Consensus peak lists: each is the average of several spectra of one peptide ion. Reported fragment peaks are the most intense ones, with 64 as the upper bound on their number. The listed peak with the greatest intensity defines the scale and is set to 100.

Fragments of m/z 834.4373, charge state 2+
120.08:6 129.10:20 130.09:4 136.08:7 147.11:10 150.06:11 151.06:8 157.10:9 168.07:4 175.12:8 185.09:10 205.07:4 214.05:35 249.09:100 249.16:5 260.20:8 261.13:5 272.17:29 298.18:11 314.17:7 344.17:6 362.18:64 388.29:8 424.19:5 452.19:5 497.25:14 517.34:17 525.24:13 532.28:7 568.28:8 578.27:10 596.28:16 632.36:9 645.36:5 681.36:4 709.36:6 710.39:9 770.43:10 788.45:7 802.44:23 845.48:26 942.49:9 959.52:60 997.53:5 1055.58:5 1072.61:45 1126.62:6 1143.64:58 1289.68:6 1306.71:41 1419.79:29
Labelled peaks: 147.11 y_1 +K | 260.20 y_2 +L | 388.29 y_3 +K | 517.34 y_4 +E | 632.36 y_5 +D | 788.45 y_7 +GV | 845.48 y_8 +G | 959.52 y_9 +N | 1072.61 y_10 +I | 1143.64 y_11 +A | 1306.71 y_12 +Y | 1419.79 y_13 +L | 710.39 y_13 2+ | 249.09 b_2 +TM[+15.9949] | 362.18 b_3 +L | 525.24 b_4 +Y | 596.28 b_5 +A | 709.36 b_6 +I | 129.10 y_1-H2O | 130.09 y_1-NH3 | 942.49 y_9-NH3 | 1055.58 y_10-NH3 | 1126.62 y_11-NH3 | 1289.68 y_12-NH3 | 185.09 b_2-CH4SO | 298.18 b_3-CH4SO | 344.17 b_3-H2O | 532.28 b_5-CH4SO | 578.27 b_5-H2O | 645.36 b_6-CH4SO | 497.25 a_4 | 568.28 a_5 | 681.36 a_6 | 802.44 prec-CH4SO 2+ | 157.10 internal-GV | 261.13 internal-M[+15.9949]L | 424.19 internal-M[+15.9949]LY | 136.08 imm(Y)
Rank 1: TM[+15.9949]LYAINGGVDEKLK (firm, 99%)
PTMs: oxidation on M2
Formula: C73H122N18O24S
Theoretical neutral mass: 1666.8600 Da
Bonds covered: 12 of 14
Protein's organism: Escherichia coli
Order not shown by the fragments: T1-M2, G9-V10

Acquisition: Species of origin: Escherichia coli. MS2 fragmentation method: HCD.